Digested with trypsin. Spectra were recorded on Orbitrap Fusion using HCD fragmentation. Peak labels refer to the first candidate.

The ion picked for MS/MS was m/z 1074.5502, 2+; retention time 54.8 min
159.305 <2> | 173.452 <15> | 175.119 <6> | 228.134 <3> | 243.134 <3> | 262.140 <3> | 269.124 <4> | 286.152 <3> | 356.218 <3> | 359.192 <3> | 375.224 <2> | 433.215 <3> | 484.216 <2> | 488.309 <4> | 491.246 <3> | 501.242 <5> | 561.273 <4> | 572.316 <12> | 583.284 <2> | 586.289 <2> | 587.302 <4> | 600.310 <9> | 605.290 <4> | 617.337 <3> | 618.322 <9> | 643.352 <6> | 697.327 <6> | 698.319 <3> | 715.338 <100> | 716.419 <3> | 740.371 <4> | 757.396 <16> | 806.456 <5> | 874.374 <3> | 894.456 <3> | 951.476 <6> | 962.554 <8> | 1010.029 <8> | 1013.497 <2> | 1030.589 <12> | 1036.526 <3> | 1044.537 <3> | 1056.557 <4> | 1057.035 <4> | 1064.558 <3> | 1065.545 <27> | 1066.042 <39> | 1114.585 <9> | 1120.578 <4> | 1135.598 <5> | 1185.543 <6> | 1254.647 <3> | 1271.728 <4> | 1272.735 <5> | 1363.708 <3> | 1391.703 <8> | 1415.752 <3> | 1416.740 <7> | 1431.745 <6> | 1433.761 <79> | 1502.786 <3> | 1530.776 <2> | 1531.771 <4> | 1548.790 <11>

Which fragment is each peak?
y1 +R 175.119
y4 +SGN 433.215
y6 +GA 561.273
y8 +PV 757.396
y9 +H 894.456
y10 +G 951.476
y11 +L 1064.558
y12 +A 1135.598
y16 1433.761
y17 +N[+0.9840] 1548.790
y21^2 1010.029
b2 +ER 286.152
b4 +TN 501.242
b5 +V 600.310
b6 +N[+0.9840] 715.338
b10 1013.497
b13 +ALG 1254.647
b14 +H 1391.703
y8-NH3 740.371
y16-H2O 1415.752
y16-NH3 1416.740
y17-H2O 1530.776
y17-NH3 1531.771
b2-NH3 269.124
b4-NH3 484.216
b5-NH3 583.284
b6-H2O 697.327
a5 572.316
a14 1363.708
parent-H2O^2 1065.545
parent-NH3^2 1066.042
internal VGA 228.134

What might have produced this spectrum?
ERTNVN[+0.9840]GGAIALGHPVGASGNR
ID confidence: 99%

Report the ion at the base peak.
m/z 715.338 is assigned as b6, that is, the first 6 residues (ERTNVN), charge 1+.

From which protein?
Acetyl-CoA C-acetyltransferase (atoB, D5RE94), residues 344 to 365.